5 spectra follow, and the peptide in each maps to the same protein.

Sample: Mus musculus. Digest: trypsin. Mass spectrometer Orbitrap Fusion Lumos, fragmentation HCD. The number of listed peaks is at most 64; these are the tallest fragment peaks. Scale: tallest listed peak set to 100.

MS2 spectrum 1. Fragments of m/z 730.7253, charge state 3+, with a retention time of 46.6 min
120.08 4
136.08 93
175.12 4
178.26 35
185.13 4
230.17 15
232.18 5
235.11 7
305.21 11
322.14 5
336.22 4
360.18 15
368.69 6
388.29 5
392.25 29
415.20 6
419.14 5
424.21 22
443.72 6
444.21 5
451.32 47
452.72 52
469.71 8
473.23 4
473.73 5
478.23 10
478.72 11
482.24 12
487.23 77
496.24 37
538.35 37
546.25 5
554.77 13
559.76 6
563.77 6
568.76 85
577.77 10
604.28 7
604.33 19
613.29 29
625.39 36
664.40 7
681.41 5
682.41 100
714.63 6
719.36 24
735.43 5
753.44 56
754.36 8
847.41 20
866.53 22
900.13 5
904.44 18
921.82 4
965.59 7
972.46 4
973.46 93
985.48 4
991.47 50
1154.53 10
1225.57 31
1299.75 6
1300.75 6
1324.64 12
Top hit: [+304.2071]-SPDDQGSYAVIAGSSK[+304.2071] (very strong, 99%)
Interpreted peaks: y_1 +K[+304.2071] (451.32), y_2 +S (538.35), y_3 +S (625.39), y_4 +G (682.41), y_5 +A (753.44), y_6 +I (866.53), y_7 +V (965.59), b_1 +[+304.2071]-S (392.25), b_3 +PD (604.33), b_4 +D (719.36), b_5 +Q (847.41), b_6 +G (904.44), b_7 +S (991.47), b_8 +Y (1154.53), b_9 +A (1225.57), b_10 +V (1324.64), y_4-H2O (664.40), y_5-H2O (735.43), b_7-H2O (973.46), internal IA (185.13), internal YA (235.11), internal SYA (322.14), immonium Y (136.08), cleaved tag (305.21)

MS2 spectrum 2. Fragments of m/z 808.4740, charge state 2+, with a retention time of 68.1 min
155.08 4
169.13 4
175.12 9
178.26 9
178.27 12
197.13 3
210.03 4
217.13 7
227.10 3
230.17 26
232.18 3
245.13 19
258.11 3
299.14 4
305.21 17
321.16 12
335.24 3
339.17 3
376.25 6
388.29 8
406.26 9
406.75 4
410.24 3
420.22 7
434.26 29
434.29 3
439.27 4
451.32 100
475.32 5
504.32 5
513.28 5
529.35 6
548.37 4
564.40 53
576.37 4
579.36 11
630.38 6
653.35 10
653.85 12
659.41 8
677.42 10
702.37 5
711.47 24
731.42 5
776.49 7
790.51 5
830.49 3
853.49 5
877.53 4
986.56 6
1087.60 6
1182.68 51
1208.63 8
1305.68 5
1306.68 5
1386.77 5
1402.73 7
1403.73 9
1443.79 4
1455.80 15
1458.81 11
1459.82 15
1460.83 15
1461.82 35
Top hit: [+304.2071]-EPVTVQEILQR (very strong, 99%)
Interpreted peaks: y_1 +R (175.12), y_4 +ILQ (529.35), y_8 (986.56), y_10 +PV (1182.68), b_1 +[+304.2071]-E (434.26), b_3 +PV (630.38), b_4 +T (731.42), b_5 +V (830.49), b_7 +QE (1087.60), a_1 (406.26), cleaved tag (305.21)

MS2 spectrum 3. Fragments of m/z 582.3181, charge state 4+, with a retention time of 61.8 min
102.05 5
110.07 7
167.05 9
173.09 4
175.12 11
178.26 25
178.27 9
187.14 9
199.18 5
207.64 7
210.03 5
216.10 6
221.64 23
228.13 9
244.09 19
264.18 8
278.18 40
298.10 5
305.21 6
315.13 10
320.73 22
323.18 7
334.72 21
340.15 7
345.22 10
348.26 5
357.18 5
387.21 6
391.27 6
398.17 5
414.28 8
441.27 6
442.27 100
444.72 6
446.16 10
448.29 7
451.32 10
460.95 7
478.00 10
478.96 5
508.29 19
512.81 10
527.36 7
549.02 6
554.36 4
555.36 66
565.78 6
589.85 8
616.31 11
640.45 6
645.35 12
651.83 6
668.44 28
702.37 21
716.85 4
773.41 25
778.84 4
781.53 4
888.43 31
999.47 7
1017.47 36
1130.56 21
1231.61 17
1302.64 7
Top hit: [+304.2071]-HLIINEATLEDAGHYAVR (very strong, 99%)
Interpreted peaks: y_1 +R (175.12), y_3 +AV (345.22), y_4 +Y (508.29), y_5 +H (645.35), y_5 2+ (323.18), y_6 +G (702.37), y_7 +A (773.41), y_7 2+ (387.21), y_8 +D (888.43), y_8 2+ (444.72), y_9 +E (1017.47), y_10 +L (1130.56), y_10 2+ (565.78), y_11 +T (1231.61), y_11 2+ (616.31), y_12 +A (1302.64), y_12 2+ (651.83), b_1 +[+304.2071]-H (442.27), b_1 2+ (221.64), b_2 +L (555.36), b_2 2+ (278.18), b_3 +I (668.44), b_3 2+ (334.72), b_4 +I (781.53), b_4 2+ (391.27), b_5 2+ +N (448.29), b_6 2+ +E (512.81), y_9-H2O (999.47), b_8-H2O 2+ (589.85), a_1 (414.28), a_2 (527.36), a_3 (640.45), internal AT (173.09), internal NE-CO (216.10), internal IN (228.13), internal NE (244.09), internal NEA (315.13), internal INE (357.18), immonium E (102.05), immonium H (110.07), cleaved tag (305.21)

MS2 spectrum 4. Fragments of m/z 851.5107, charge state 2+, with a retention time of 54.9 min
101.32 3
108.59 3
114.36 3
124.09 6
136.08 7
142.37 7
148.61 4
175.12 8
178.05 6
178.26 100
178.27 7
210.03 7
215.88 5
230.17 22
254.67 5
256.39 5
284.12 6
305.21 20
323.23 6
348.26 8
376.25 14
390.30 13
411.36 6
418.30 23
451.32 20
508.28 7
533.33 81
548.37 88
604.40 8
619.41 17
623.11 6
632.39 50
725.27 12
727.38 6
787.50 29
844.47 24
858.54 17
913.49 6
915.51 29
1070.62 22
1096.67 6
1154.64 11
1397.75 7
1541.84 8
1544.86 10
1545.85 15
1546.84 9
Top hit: [+304.2071]-IDVPDAPAAPK[+304.2071] (very strong, 99%)
Interpreted peaks: y_1 +K[+304.2071] (451.32), y_2 +P (548.37), y_3 +A (619.41), y_5 +PA (787.50), y_6 +A (858.54), y_8 +PD (1070.62), b_1 +[+304.2071]-I (418.30), b_2 +D (533.33), b_3 +V (632.39), b_5 +PD (844.47), b_6 +A (915.51), b_9 +PAA (1154.64), a_1 (390.30), a_3 (604.40), internal PDA (284.12), cleaved tag (305.21)

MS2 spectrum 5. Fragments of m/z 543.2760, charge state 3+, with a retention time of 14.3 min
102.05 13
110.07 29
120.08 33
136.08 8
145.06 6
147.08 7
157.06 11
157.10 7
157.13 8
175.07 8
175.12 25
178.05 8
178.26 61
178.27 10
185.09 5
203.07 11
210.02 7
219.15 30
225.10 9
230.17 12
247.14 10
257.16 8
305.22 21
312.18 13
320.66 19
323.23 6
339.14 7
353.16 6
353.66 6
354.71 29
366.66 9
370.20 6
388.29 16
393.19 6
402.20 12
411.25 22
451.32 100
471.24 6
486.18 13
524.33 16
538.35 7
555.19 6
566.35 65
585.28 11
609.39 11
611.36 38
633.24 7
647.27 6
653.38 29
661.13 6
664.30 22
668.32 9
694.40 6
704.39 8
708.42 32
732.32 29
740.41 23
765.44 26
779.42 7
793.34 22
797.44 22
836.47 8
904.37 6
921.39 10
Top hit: VFSHNM[+15.9949]VGSSDK[+304.2071] (very strong, 99%)
Interpreted peaks: y_1 +K[+304.2071] (451.32), y_2 +D (566.35), y_3 +S (653.38), y_4 +S (740.41), y_5 +G (797.44), b_2 +VF (247.14), b_4 +SH (471.24), b_5 +N (585.28), b_6 +M[+15.9949] (732.32), b_6 2+ (366.66), y_5-H2O (779.42), b_6-CH4SO (668.32), a_2 (219.15), internal SHN (339.14), internal SHNM[+15.9949] (486.18), immonium H (110.07), immonium F (120.08), cleaved tag (305.22)

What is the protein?
Myosin-binding protein C, cardiac-type (Mybpc3, O70468).

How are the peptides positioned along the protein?
SPDDQGSYAVIAGSSK (72-87), HLIINEATLEDAGHYAVR (507-524), IDVPDAPAAPK (765-775), EPVTVQEILQR (956-966), VFSHNMVGSSDK (1135-1146).

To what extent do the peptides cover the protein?
That is 68 of 1270 residues, so 5%.